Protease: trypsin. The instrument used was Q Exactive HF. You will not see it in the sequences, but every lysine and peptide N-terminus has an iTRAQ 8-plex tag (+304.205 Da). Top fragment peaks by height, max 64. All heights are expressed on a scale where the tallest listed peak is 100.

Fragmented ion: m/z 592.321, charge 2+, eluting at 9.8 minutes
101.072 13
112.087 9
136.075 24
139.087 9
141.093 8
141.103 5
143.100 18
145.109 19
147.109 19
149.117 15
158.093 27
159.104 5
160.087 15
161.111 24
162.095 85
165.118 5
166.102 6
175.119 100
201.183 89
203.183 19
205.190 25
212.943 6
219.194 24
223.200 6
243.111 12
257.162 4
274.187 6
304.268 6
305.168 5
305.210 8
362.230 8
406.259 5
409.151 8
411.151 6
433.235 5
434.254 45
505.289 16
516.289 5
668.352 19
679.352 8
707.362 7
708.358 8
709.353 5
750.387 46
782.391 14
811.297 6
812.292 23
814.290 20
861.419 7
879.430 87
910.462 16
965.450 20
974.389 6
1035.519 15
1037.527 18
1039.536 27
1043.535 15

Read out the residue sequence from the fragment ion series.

The precursor at m/z 592.321 with charge 2+ has a neutral mass of 1182.627 Da.

y ions: C-terminus first, starting mass water plus a proton (19.018):
y1 175.119: +156.101 = R
y2 274.187: +99.068 = V
y4 516.289: +242.102 = a gap (could be N + Q, in either order)
y5 679.352: +163.063 = Y
y6 750.387: +71.035 = A
From the end of the y ladder to the whole peptide (MH+): 433.25 = E with the terminal +304.21

The b ladder begins at 1.007 (a proton) and is read from the N-terminus:
b1 434.254: +433.247 = E with the terminal +304.21
b2 505.289: +71.035 = A
b3 668.352: +163.063 = Y
b4 782.391: +114.039 = N
b5 910.462: +128.071 = Q
From the last b ion to the whole peptide (MH+, less water): 255.16 = a gap (could be R + V, in either order)

Assigned peptide EAYNQVR, theoretical mass 1182.630 Da.

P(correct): 99%
Peak annotations:
y1	175.119
y2	274.187
y4	516.289
y5	679.352
y6	750.387
b1	434.254
b2	505.289
b3	668.352
b4	782.391
b5	910.462
y1-NH3	158.093
y2-NH3	257.162
a1	406.259
Imm-Q	101.072
Imm-R-NH3	112.087
Imm-Y	136.075
tag ion	305.210